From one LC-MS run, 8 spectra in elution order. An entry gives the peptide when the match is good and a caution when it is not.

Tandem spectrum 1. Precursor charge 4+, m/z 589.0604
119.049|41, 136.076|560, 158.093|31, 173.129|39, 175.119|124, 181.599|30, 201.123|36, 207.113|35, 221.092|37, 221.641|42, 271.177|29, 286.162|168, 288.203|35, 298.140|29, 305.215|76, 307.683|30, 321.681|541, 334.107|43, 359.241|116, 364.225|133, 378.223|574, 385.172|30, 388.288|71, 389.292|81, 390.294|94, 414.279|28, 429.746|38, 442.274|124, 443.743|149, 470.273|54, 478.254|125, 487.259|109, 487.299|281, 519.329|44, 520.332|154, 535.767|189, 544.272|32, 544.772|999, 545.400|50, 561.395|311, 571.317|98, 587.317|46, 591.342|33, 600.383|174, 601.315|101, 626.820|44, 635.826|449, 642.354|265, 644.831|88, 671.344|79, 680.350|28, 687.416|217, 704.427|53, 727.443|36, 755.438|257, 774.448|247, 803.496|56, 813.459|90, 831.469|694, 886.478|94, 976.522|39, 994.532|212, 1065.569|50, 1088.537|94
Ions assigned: 175.12 y1 +R | 288.20 y2 +L | 359.24 y3 +A | 487.30 y4 +Q | 600.38 y5 +I | 687.42 y6 +S | 774.45 y7 +S | 831.47 y8 +G | 994.53 y9 +Y | 1065.57 y10 +A | 442.27 b1 +[TMTpro]-H | 221.64 b1++ | 571.32 b2 +E | 286.16 b2++ | 642.35 b3 +A | 321.68 b3++ | 755.44 b4 +L | 378.22 b4++ | 886.48 b5 +M | 443.74 b5++ | 487.26 b6++ +S | 1088.54 b7 +D | 544.77 b7++ | 601.32 b8++ +L | 644.83 b9++ +S | 680.35 b10++ +A | 158.09 y1-NH3 | 271.18 y2-NH3 | 470.27 y4-NH3 | 813.46 y8-H2O | 976.52 y9-H2O | 478.25 b6-H2O++ | 535.77 b7-H2O++ | 635.83 b9-H2O++ | 671.34 b10-H2O++ | 414.28 a1 | 727.44 a4 | 173.13 internal LS-CO | 201.12 internal LS | 221.09 internal YG | 334.11 internal MSD | 136.08 imm(Y) | 305.22 tag ion
Putative peptide: [TMTpro]-HEALMSDLSAYGSSIQALR
Est. probability: 99%
PTMs: a TMTpro tag on the N-terminus
Formula: C95[13C]7H166N26[15N]2O33S
Calculated monoisotopic mass: 2352.2068 Da
Mass error: +2.4 ppm
Protein match: Spectrin alpha chain, non-erythrocytic 1 (Sptan1, P16546)
Residues: 932-950
Species: Mus musculus
Observed mass: 2352.212 Da
Residues the ladder does not order: none

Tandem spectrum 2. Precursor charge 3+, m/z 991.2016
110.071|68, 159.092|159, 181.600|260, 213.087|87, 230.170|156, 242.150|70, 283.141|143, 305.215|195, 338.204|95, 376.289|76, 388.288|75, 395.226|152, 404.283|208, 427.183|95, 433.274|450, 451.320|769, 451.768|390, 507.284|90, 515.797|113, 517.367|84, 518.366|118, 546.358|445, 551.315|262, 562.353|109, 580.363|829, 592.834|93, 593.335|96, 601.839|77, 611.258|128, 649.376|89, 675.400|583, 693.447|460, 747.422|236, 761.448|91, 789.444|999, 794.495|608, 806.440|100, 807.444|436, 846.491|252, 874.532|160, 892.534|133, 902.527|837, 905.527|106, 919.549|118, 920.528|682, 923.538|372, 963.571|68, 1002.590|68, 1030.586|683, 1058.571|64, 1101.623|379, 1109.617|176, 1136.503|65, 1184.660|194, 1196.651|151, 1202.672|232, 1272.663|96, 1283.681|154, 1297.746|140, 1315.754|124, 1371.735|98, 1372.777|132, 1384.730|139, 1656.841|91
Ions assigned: 451.32 y1 +K[TMTpro] | 580.36 y2 +E | 693.45 y3 +L | 794.50 y4 +T | 923.54 y5 +E | 1109.62 y6 +W | 1196.65 y7 +S | 1283.68 y8 +S | 1384.73 y9 +T | 1656.84 y12 +GSQ | 433.27 b1 +[TMTpro]-Q | 546.36 b2 +I | 675.40 b3 +E | 789.44 b4 +N | 902.53 b5 +L | 1030.59 b6 +Q | 1101.62 b7 +A | 1202.67 b8 +T | 1315.75 b9 +L | 1372.78 b10 +G | 562.35 y2-H2O | 905.53 y5-H2O | 1184.66 b8-H2O | 1297.75 b9-H2O | 518.37 a2 | 761.45 a4 | 874.53 a5 | 1002.59 a6 | 242.15 internal LQ | 159.09 imm(W) | 305.22 tag ion
Putative peptide: [TMTpro]-QIENLQATLGSQTSSWETLEK[TMTpro]
Est. probability: 99%
PTMs: a TMTpro tag on the N-terminus and a TMTpro tag on K21
Formula: C117[13C]14H213N29[15N]4O44
Calculated monoisotopic mass: 2970.5795 Da
Mass error: +1.2 ppm
Protein match: TATA element modulatory factor (Tmf1, B9EKI3)
Residues: 772-792
Species: Mus musculus
Observed mass: 2970.583 Da
Residues the ladder does not order: S11-Q12

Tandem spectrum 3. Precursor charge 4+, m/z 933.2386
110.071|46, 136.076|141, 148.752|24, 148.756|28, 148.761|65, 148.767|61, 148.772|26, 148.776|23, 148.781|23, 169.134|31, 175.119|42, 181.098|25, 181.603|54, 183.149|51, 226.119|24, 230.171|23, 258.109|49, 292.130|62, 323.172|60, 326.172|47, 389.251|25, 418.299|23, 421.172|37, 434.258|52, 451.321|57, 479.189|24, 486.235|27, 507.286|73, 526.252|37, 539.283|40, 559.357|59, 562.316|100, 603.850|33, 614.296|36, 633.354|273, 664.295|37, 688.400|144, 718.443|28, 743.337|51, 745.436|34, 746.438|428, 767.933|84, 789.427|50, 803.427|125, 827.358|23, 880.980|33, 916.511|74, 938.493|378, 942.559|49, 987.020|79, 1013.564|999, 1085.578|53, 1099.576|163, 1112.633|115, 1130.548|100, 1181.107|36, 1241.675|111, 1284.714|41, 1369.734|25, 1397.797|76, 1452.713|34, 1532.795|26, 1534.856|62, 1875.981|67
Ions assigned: 175.12 y1 +R | 389.25 y3 +TL | 559.36 y5 +AV | 688.40 y6 +E | 803.43 y7 +D | 916.51 y8 +L | 1013.56 y9 +P | 507.29 y9++ | 1112.63 y10 +V | 1241.68 y11 +E | 1369.73 y12 +Q | 1532.80 y13 +Y | 434.26 b1 +[TMTpro]-E | 562.32 b2 +Q | 633.35 b3 +A | 746.44 b4 +L | 942.56 b6 +PV | 1284.71 b10 | 1397.80 b11 +L | 1534.86 b12 +H | 767.93 b12++ | 880.98 b14++ +PE | 1875.98 b15 +D | 938.49 b15++ | 987.02 b16++ +P | 1099.58 b18++ +PQ | 1181.11 b19++ +Y | 718.44 a4 | 226.12 internal PQ | 258.11 internal QE | 292.13 internal QY | 323.17 internal PPQ | 326.17 internal EVP | 421.17 internal YQE | 479.19 internal HPED | 486.24 internal PPQY | 526.25 internal PLDEA | 539.28 internal PVGGVE | 614.30 internal PPQYQ | 664.30 internal PEDPPQ | 743.34 internal PPQYQE | 110.07 imm(H) | 136.08 imm(Y)
Putative peptide: [TMTpro]-EQALPVGGVELHPEDPPQYQEVPLDEAVTLR
Est. probability: 99%
PTMs: a TMTpro tag on the N-terminus
Formula: C160[13C]7H262N40[15N]2O54
Calculated monoisotopic mass: 3728.9222 Da
Mass error: +0.8 ppm
Protein match: Transmembrane protein 132A (Tmem132a, Q922P8)
Residues: 225-255
Species: Mus musculus
Observed mass: 3728.925 Da
Residues the ladder does not order: P5-V6, G7-E10, P13-E14, P17-Q18, A27-V28, T29-L30

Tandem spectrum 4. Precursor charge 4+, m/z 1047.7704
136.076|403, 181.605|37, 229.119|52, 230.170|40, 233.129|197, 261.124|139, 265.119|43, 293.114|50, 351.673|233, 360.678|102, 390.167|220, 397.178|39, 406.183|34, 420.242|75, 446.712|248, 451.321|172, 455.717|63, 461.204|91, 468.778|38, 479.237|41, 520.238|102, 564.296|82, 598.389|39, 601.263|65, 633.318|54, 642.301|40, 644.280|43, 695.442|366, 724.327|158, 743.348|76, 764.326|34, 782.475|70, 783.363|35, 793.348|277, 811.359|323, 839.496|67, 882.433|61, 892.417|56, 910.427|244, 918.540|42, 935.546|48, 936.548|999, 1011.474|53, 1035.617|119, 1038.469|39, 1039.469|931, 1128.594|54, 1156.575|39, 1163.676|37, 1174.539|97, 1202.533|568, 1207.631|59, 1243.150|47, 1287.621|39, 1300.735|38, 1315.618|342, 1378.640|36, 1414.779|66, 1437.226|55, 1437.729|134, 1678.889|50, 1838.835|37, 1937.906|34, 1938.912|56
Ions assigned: 451.32 y1 +K[TMTpro] | 598.39 y2 +F | 695.44 y3 +P | 782.48 y4 +S | 839.50 y5 +G | 936.55 y6 +P | 468.78 y6++ | 1035.62 y7 +V | 1163.68 y8 +Q | 1300.74 y9 +H | 1414.78 y11 +GG | 1678.89 y13 +TY | 1437.23 y24++ | 420.24 b1 +[TMTpro]-D | 564.30 b3 +GS | 724.33 b4 +C[Carbamidomethyl] | 811.36 b5 +S | 910.43 b6 +V | 1039.47 b7 +E | 1202.53 b8 +Y | 1315.62 b9 +I | 918.54 y6-H2O | 793.35 b5-H2O | 892.42 b6-H2O | 783.36 a5 | 882.43 a6 | 1011.47 a7 | 1174.54 a8 | 1287.62 a9 | 229.12 internal VE | 233.13 internal PY-CO | 261.12 internal PY | 265.12 internal TY | 293.11 internal EY | 390.17 internal PYE | 461.20 internal PYEA | 136.08 imm(Y) | 1437.73 y24++ iso1
Putative peptide: [TMTpro]-DGSC[Carbamidomethyl]SVEYIPYEAGTYSLNVTYGGHQVPGSPFK[TMTpro]
Est. probability: 99%
PTMs: a TMTpro tag on the N-terminus, carbamidomethylation on C4 and a TMTpro tag on K33
Formula: C176[13C]14H281N41[15N]4O59S
Calculated monoisotopic mass: 4187.0443 Da
Mass error: +2.0 ppm
Protein match: Filamin-A (Flna, Q8BTM8)
Residues: 1407-1439
Species: Mus musculus
Observed mass: 4187.052 Da
Residues the ladder does not order: G2-S3, P10-V20, T21-Y22

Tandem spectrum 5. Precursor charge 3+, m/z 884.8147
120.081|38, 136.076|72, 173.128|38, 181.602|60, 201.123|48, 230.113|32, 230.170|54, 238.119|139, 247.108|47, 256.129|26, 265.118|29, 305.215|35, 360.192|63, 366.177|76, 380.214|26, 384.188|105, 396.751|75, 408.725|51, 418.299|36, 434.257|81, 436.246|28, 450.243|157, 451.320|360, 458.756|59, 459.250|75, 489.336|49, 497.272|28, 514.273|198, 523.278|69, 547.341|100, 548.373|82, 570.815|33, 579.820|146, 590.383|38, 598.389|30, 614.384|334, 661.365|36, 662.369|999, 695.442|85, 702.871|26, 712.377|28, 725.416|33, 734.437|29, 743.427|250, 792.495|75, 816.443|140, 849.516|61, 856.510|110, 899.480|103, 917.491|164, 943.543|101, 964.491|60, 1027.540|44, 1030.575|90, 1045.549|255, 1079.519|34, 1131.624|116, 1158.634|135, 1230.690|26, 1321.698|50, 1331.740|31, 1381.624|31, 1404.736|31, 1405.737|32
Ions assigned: 451.32 y1 +K[TMTpro] | 614.38 y2 +Y | 743.43 y3 +E | 856.51 y4 +L | 943.54 y5 +S | 1030.58 y6 +S | 1131.62 y7 +T | 1230.69 y8 +V | 1331.74 y9 +T | 434.26 b1 +[TMTpro]-E | 547.34 b2 +I | 662.37 b3 +D | 816.44 b5 +PG | 917.49 b6 +T | 1045.55 b7 +Q | 1158.63 b8 +L | 1321.70 b9 +Y | 725.42 y3-H2O | 899.48 b6-H2O | 1027.54 b7-H2O | 1404.74 b10-H2O | 173.13 internal TV-CO | 201.12 internal TV | 230.11 internal TQ | 238.12 internal PGT-H2O | 247.11 internal YT-H2O | 256.13 internal PGT | 265.12 internal YT | 384.19 internal PGTQ | 497.27 internal PGTQL | 136.08 imm(Y) | 305.22 tag ion | 1405.74 b10-H2O iso1
Putative peptide: [TMTpro]-EIDPGTQLYTVTSSLEYK[TMTpro]
Est. probability: 99%
PTMs: a TMTpro tag on the N-terminus and a TMTpro tag on K18
Formula: C107[13C]14H192N22[15N]4O39
Calculated monoisotopic mass: 2651.4191 Da
Mass error: +1.2 ppm
Protein match: CD166 antigen (Alcam, Q61490)
Residues: 191-208
Species: Mus musculus
Observed mass: 2651.422 Da
Residues the ladder does not order: P4-G5
Probably co-isolated: [TMTpro]-LATGSDDNC[Carbamidomethyl]AAFFEGPPFK[TMTpro] (3+, m/z 884.78): 489.34 b2 | 590.38 b3 | 598.39 y2 | 695.44 y3 | 734.44 b5 | 792.50 y4 | 849.52 y5 | 964.49 b7

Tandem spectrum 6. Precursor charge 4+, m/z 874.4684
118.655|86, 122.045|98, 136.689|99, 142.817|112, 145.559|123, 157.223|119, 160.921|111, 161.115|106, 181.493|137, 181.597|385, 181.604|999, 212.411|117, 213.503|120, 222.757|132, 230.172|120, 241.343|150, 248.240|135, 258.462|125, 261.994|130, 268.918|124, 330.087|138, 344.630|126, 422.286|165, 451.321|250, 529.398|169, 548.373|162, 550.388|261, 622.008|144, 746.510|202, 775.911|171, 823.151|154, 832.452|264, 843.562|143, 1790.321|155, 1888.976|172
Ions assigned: 451.32 y1 +K[TMTpro] | 550.39 y2 +V | 746.51 y4 +PV | 843.56 y5 +P | 422.29 y5++ | 775.91 b12++ | 832.45 b13++ +L
Putative peptide: [TMTpro]-VNGEVPHLDLDGLPEIIC[Carbamidomethyl]C[Carbamidomethyl]SEPPVVK[TMTpro]
Est. probability: 60%
Observed mass: 3493.844 Da

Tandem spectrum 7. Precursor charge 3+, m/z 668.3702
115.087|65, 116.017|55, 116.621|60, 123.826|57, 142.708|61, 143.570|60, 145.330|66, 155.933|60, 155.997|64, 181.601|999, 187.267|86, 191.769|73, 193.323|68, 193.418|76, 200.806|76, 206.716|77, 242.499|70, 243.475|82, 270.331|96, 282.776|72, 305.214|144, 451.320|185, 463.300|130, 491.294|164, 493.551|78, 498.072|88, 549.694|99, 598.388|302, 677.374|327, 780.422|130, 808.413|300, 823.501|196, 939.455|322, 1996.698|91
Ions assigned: 451.32 y1 +K[TMTpro] | 598.39 y2 +F | 823.50 y4 +PQ | 491.29 b1 +[TMTpro]-W | 677.37 b2 +W | 808.41 b3 +M | 939.46 b4 +M | 463.30 a1 | 780.42 a3 | 305.21 tag ion
Putative peptide: [TMTpro]-WWMMLQPQFK[TMTpro]
Est. probability: 99%
PTMs: a TMTpro tag on the N-terminus and a TMTpro tag on K10
Formula: C84[13C]14H145N17[15N]4O19S2
Calculated monoisotopic mass: 2002.0818 Da
Mass error: +3.5 ppm
Protein match: CMP-N-acetylneuraminate-beta-galactosamide-alpha-2,3-sialyltransferase 2 (St3gal2, Q11204)
Residues: 111-120
Species: Mus musculus
Observed mass: 2002.089 Da
Residues the ladder does not order: L5-Q6, P7-Q8

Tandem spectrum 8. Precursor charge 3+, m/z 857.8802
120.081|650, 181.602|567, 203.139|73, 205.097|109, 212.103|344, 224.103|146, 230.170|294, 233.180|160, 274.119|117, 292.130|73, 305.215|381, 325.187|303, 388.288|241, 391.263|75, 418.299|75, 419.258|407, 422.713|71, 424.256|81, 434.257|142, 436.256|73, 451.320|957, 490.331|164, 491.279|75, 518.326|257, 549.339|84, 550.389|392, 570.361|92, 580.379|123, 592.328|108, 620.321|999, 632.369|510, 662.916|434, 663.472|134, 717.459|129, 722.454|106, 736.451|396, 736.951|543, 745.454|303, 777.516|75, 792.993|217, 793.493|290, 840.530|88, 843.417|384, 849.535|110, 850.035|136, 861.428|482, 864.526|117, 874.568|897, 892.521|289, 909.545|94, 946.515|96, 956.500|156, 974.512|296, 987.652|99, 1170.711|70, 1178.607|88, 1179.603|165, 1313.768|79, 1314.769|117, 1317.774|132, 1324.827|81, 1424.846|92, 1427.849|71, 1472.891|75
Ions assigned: 451.32 y1 +K[TMTpro] | 550.39 y2 +V | 663.47 y3 +I | 777.52 y4 +N | 874.57 y5 +P | 987.65 y6 +I | 419.26 b1 +[TMTpro]-N | 518.33 b2 +V | 632.37 b3 +N | 745.45 b4 +I | 892.52 b5 +F | 1324.83 b6 +K[TMTpro] | 662.92 b6++ | 736.45 b7++ +F | 792.99 b8++ +I | 849.54 b9++ +I | 840.53 b9-H2O++ | 391.26 a1 | 490.33 a2 | 717.46 a4 | 864.53 a5 | 212.10 internal PN | 325.19 internal IPN | 424.26 internal PNIV | 580.38 internal FK[TMTpro] | 120.08 imm(F) | 305.22 tag ion | 736.95 b7++ iso1 | 793.49 b8++ iso1 | 850.04 b9++ iso1
Putative peptide: [TMTpro]-NVNIFK[TMTpro]FIIPNIVK[TMTpro]
Est. probability: 99%
PTMs: a TMTpro tag on the N-terminus, a TMTpro tag on K6 and a TMTpro tag on K14
Formula: C105[13C]21H206N22[15N]6O27
Calculated monoisotopic mass: 2570.6134 Da
Mass error: +2.1 ppm
Protein match: L-lactate dehydrogenase A chain (Ldha, P06151)
Residues: 113-126
Species: Mus musculus
Observed mass: 2570.619 Da
Residues the ladder does not order: none

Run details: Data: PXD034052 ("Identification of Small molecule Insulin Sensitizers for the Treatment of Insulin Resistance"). Organism(s): Mus musculus. The protease here was trypsin. Instrument: Orbitrap Eclipse (fragmentation by HCD).